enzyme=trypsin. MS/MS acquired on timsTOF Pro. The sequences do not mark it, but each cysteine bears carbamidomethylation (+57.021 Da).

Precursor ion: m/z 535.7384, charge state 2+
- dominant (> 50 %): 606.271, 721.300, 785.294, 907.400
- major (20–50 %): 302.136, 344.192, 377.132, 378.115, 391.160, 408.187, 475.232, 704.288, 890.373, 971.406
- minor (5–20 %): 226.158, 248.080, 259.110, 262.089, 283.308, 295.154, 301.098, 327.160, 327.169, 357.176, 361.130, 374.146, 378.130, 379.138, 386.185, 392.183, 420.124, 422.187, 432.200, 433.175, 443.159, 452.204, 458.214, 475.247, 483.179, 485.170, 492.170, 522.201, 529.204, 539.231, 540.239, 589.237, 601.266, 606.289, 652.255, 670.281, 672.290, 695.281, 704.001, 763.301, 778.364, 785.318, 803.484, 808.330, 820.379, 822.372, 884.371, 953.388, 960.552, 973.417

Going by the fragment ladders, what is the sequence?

A neutral mass of 1069.462 Da follows from the precursor at m/z 535.7384 with charge 2+.

From a start of water plus a proton (19.018), the y ions read from the C-terminal end:
y(n) 408.187: +389.169 = a gap, not read here
y(n) 539.231: +131.044 = M
y(n) 670.281: +131.050 = M
y(n) 785.294: +115.013 = D
y(n) 884.371: +99.077 = V
y(n) 971.406: +87.035 = S
How far from the last y ion to MH+? 99.06 = V

So far the sequence reads VSVDMM{389.169}, with masses in place of the unread parts.

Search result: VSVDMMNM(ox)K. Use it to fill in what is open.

The gap of 389.169 is NM(ox)K, calculated 389.173.
The whole peptide comes to 1069.461 Da, against 1069.462 measured.

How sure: probable
Close rivals: VSVDMM(ox)NMK	unlikely
Interpreted peaks (top candidate): internal-SVD = 302.136, y3-CH4SO = 344.192, internal-MMN = 377.132, internal-DMM = 378.115, y3-NH3 = 391.160, y3 = 408.187, internal-SVDM = 433.175, y4-CH4SO = 475.232, y4-NH3 = 522.201, y4 = 539.231, y5-CH4SO = 606.271, y5 = 670.281, y6-CH4SO = 721.300, y6 = 785.294, y7 = 884.371, y8-CH4SO = 907.400, y8-H2O = 953.388, y8 = 971.406